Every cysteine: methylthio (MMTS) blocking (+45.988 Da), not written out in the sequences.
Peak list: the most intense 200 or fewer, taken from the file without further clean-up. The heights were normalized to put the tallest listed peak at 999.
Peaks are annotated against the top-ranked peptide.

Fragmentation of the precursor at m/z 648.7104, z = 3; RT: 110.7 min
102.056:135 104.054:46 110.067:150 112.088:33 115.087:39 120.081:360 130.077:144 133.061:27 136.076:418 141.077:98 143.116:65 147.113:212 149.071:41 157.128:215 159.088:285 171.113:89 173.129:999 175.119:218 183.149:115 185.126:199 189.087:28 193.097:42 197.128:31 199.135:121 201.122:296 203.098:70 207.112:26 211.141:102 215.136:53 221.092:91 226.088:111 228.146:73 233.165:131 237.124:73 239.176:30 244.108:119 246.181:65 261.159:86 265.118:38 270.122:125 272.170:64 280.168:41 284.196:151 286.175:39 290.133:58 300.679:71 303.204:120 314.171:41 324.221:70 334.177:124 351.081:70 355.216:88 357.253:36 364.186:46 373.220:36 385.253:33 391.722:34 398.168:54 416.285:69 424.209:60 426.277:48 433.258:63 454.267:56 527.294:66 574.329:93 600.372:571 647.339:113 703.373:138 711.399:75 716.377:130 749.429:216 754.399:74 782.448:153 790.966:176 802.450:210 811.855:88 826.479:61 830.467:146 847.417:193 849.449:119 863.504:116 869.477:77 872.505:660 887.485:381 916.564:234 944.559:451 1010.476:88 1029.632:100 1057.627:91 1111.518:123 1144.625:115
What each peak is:
mz,ion
147.113,y1 +K
246.181,y2 +V
303.204,y3 +G
416.285,y4 +L
600.372,y6 +PS
830.467,y8 +TE
887.485,y9 +G
790.966,y15++
872.505,y16++ +Y
201.122,b2 +SL
364.186,b3 +Y
944.559,b8
1057.627,b9 +I
286.175,y3-NH3
711.399,y7-H2O
869.477,y9-H2O
863.504,y16-H2O++
173.129,a2
916.564,a8
143.116,internal IG-CO
171.113,internal IG
284.196,internal LIG
433.258,internal YIR
454.267,internal PSLGV
102.056,imm. E
112.088,imm. R-NH3
136.076,imm. Y
Top hit: SLYIRPTLIGTEPSLGVK
Chance of being right: 0.99
PTMs: none | Formula: C89H150N22O26 | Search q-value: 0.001 | From protein: Branched-chain-amino-acid aminotransferase (BCAT1, A0A8V0YKJ7) | Location: 178-195 | Organism: Gallus gallus | Measured neutral mass: 1943.109 Da | Peptide ends: one end was not made by the enzyme

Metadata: The origin of the sample is Gallus gallus. Sample conditions: strain: specific-pathogen-free White Leghorn; material: spleen; time: 4 days post-infection. The enzyme used for digestion was trypsin. The mass spectrometer was Q Exactive.